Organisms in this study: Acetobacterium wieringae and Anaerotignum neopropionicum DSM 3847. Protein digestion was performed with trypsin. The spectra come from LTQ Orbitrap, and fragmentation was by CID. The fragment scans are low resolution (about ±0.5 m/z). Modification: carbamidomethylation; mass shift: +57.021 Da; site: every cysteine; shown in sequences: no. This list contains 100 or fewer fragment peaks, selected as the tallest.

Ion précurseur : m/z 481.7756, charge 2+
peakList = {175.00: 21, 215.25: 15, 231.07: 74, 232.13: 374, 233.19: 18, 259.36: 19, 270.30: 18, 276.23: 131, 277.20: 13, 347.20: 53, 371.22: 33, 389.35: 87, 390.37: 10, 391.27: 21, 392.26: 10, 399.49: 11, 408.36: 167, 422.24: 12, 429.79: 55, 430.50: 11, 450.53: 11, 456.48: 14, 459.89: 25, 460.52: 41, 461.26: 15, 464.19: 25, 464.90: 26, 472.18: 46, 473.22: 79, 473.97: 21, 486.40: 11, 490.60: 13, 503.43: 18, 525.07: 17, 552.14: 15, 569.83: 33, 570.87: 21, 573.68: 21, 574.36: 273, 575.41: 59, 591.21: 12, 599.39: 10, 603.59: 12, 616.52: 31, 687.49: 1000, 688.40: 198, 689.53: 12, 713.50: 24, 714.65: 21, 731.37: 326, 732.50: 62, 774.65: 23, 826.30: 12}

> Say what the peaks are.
{"y1": 175.00, "y2": 232.13, "y3": 347.20, "y5": 574.36, "y6": 687.49, "y7^2+": 408.36, "b2": 276.23, "b3": 389.35, "b5": 616.52, "b6": 731.37, "b3-H2O": 371.22, "b6-H2O": 713.50, "b3 iso1": 390.37, "y5 iso1": 575.41, "y6 iso1": 688.40, "b6 iso1": 732.50}

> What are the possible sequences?
FKLNIDGR (99%)

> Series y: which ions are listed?
y1, y2, y3, y5, y6 and y7.

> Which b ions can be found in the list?
b2, b3, b5 and b6.